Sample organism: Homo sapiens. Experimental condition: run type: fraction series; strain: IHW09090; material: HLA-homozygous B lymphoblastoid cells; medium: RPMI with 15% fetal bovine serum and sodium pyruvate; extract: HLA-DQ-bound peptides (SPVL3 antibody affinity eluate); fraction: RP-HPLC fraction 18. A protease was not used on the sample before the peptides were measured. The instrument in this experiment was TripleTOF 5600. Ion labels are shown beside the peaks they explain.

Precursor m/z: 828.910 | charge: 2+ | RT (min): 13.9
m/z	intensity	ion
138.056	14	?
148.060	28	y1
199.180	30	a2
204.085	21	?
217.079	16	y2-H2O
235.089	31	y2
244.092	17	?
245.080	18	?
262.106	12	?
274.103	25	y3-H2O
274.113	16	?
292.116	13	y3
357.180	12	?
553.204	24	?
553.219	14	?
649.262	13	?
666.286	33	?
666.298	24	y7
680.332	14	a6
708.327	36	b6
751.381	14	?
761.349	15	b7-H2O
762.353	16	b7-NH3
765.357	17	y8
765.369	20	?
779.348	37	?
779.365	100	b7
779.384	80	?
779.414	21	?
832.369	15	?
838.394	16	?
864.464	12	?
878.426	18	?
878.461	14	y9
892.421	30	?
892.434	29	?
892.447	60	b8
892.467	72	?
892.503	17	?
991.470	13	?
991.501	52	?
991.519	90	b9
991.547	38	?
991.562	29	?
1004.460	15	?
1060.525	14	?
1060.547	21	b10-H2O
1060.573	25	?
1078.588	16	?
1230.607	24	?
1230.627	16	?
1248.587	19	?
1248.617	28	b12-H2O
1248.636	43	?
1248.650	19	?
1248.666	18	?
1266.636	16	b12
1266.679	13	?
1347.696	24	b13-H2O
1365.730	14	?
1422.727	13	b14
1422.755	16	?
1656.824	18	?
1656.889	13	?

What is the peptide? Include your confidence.
IIDDNHAIVSTSVGSE - very strong

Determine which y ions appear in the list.
y1, y2, y3, y7, y8 and y9.